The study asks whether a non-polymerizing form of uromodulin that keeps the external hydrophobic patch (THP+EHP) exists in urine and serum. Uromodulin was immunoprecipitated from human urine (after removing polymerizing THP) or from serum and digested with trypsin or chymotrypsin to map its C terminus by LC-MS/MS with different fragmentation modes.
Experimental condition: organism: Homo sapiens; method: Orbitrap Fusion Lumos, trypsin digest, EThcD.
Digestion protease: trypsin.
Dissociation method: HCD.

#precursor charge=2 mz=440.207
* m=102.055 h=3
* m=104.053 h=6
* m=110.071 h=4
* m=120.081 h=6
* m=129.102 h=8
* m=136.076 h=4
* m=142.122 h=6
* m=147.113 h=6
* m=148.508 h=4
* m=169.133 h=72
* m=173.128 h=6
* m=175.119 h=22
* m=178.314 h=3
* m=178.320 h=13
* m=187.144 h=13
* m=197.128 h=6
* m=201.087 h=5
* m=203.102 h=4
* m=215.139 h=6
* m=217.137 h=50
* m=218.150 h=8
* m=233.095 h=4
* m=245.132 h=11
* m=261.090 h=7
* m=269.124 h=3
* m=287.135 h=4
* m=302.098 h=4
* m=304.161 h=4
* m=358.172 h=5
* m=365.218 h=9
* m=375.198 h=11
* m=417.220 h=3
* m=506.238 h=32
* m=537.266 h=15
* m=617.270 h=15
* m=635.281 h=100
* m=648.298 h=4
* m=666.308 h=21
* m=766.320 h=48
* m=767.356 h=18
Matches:
* LMEMAER | almost certain, 99%
Modified residues: none
Chemical formula: C35H62N10O12S2
Calculated monoisotopic mass: 878.3990 Da
Backbone bonds with an ion: 6 of 6
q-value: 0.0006
Measured neutral mass: 878.399 Da
Ion assignments:
175.12 → y1+
304.16 → y2+
375.20 → y3+
506.24 → y4+
635.28 → y5+
766.32 → y6+
245.13 → b2+
287.14 → y2-NH3+
358.17 → y3-NH3+
617.27 → y5-H2O+
217.14 → a2+
201.09 → int(AE)
233.10 → int(ME-CO)
261.09 → int(ME)
102.06 → imm. E
104.05 → imm. M